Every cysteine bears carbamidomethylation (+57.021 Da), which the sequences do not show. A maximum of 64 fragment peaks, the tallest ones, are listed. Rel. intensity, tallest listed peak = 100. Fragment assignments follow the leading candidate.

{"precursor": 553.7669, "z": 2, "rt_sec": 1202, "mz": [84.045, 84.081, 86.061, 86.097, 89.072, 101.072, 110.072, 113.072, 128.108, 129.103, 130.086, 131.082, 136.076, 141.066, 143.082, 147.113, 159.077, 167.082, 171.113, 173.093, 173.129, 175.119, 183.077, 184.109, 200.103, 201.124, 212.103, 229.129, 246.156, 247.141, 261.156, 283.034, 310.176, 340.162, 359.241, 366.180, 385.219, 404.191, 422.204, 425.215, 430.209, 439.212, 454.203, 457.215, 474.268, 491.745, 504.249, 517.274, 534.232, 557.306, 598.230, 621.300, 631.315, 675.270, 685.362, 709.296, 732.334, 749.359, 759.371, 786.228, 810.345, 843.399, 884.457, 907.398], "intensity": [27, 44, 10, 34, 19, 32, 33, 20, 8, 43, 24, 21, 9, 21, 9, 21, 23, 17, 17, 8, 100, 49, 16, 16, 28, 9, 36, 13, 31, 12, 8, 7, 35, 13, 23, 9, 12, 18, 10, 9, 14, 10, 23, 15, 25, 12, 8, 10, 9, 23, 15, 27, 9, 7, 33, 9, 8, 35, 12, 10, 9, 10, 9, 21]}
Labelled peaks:
175.119 → y1 +R
246.156 → y2 +A
359.241 → y3 +L
474.268 → y4 +D
621.300 → y5 +M[Oxidation]
749.359 → y6 +Q
439.212 → y7++ +Q
159.077 → b2 +GT
229.129 → y2-NH3
557.306 → y5-CH4SO
685.362 → y6-CH4SO
732.334 → y6-NH3
366.180 → y6-H2O++
430.209 → y7-H2O++
884.457 → y8-CH4SO
141.066 → b2-H2O
212.103 → b3-H2O
340.162 → b4-H2O
131.082 → a2
84.045 → imm. Q-NH3
86.097 → imm. L/I
101.072 → imm. Q
Assignment: GTAQQM[Oxidation]DLAR
How sure: 99%
Monoisotopic mass: 1105.5186 Da; Precursor mass error: +0.6 ppm; Share of listed intensity explained: 41%; Cleavages seen: 8 of 9; From protein: Far upstream element-binding protein 3-like (LOC115581238, A0A671TP45); Measured neutral mass: 1105.519 Da

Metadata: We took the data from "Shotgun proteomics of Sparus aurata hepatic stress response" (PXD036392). The sample analysed here came from Sparus aurata. The protein sample was treated with trypsin for digestion. These spectra were measured on Q Exactive.